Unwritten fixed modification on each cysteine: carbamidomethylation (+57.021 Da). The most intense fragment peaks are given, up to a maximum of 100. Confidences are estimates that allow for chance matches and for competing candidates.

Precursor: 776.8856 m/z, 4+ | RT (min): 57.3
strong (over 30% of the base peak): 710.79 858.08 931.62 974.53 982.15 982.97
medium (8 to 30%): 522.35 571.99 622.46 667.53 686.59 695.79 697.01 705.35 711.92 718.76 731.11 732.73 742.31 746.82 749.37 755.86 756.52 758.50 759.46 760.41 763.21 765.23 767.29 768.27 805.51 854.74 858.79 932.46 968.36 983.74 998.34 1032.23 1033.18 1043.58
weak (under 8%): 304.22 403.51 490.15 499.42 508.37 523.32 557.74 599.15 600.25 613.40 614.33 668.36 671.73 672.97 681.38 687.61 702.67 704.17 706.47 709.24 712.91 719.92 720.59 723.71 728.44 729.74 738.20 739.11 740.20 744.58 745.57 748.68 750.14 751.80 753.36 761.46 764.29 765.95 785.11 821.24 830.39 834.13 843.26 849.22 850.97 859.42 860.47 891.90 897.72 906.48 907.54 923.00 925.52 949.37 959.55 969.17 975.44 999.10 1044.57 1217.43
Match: IAETEKYAHVTFFFSGGREEPFAGEER (99%)
Mods: none; Error: +14.7 ppm; Order not shown by the fragments: I1-A2, E3-E5, K6-A8, G16-E20, P21-A23, G24-E25, E26-R27
Peak identities: [(304.22, "y2"), (490.15, "y4"), (805.51, "y7"), (667.53, "y12²⁺"), (710.79, "y13²⁺"), (858.08, "y15²⁺"), (931.62, "y16²⁺"), (982.15, "y17²⁺"), (854.74, "y22³⁺"), (974.53, "y25³⁺"), (906.48, "b8"), (1043.58, "b9"), (522.35, "b9²⁺"), (571.99, "b10²⁺"), (622.46, "b11²⁺"), (695.79, "b12²⁺"), (1044.57, "b9+i")]

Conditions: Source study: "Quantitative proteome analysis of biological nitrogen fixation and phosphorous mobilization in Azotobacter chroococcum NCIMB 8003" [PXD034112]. Sample conditions: organism: Azotobacter chroococcum; strain: NCIMB 8003; material: cells. The proteins were cleaved with trypsin. Instrument: Orbitrap Fusion; fragmentation: CID. Fragments were measured at unit resolution, so match them within 0.5 m/z.